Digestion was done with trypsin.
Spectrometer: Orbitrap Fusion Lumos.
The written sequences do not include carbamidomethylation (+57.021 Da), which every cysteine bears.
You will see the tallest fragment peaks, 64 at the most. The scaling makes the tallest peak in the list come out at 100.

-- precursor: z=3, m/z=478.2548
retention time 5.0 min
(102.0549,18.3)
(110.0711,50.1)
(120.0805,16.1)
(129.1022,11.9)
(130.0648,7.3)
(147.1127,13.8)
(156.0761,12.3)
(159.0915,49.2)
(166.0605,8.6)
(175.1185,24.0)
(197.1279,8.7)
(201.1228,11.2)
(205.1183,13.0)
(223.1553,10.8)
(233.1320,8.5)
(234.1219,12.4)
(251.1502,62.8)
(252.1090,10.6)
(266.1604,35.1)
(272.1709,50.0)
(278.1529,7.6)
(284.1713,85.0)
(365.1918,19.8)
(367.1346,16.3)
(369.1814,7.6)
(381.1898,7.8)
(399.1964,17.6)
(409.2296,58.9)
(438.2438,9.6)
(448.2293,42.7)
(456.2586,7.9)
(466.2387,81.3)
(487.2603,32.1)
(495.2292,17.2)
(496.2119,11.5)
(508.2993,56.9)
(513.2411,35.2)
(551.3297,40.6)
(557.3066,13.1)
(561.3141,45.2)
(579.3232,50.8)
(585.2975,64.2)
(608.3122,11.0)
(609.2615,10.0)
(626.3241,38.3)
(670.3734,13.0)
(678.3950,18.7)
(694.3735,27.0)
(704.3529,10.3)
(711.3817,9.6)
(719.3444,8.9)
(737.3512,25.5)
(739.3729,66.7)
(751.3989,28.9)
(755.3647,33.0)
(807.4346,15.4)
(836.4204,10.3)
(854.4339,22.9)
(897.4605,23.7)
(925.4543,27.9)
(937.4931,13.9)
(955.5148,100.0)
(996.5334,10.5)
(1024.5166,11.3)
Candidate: LREGEPGWVHPR (confidence 0.99)
Monoisotopic mass: 1431.7371 Da
Error: +3.8 ppm
Bonds covered: 8 of 11
Observed mass: 1431.743 Da
Order not fixed by the main ion series: L1-G4
Annotation:
mz,ion
102.05,imm. E
110.07,imm. H
159.09,imm. W
175.12,y1
205.12,y3++
272.17,y2
409.23,y3
438.24,b4-H2O
456.26,b4
508.30,y4
557.31,a5
585.30,b5
694.37,y5
711.38,a7
739.37,b7
751.40,y6
897.46,a8
925.45,b8
1024.52,b9